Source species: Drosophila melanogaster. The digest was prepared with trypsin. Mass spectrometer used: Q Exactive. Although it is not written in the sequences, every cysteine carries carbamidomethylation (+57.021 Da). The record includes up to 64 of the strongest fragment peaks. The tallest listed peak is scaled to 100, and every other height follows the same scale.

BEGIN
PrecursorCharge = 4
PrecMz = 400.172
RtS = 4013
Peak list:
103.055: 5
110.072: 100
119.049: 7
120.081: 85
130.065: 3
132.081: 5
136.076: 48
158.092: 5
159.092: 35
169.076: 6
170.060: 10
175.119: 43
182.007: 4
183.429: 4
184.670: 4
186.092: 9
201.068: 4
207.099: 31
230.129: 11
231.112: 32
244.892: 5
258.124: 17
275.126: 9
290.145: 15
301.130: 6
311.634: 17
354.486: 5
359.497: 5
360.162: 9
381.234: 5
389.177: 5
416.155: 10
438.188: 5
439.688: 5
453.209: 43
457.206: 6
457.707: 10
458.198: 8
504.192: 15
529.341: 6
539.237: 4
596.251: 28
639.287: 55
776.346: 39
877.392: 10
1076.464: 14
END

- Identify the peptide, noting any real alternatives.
  1. QFMDYHHWYDR (0.99)

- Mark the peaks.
  175.12 -> y1, 290.15 -> y2, 453.21 -> y3, 639.29 -> y4, 776.35 -> y5, 457.21 -> y6 2+, 1076.46 -> y7, 359.50 -> y7 3+, 596.25 -> y8 2+, 158.09 -> y1-NH3, 311.63 -> y4-NH3 2+, 258.12 -> b2-H2O, 504.19 -> b4-H2O, 275.13 -> int(HH), 301.13 -> int(YH), 416.16 -> int(DYH), 438.19 -> int(YHH), 110.07 -> H immonium, 120.08 -> F immonium, 136.08 -> Y immonium, 159.09 -> W immonium

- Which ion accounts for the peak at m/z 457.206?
  m/z 457.206 is labelled y6 2+, which refers to the last 6 residues (HHWYDR), charge 2+.

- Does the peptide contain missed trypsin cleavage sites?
  Missed sites: 0.

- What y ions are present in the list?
  y1, y2, y3, y4, y5, y6, y7 and y8.

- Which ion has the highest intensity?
  It is H immonium at m/z 110.072: the immonium ion of histidine.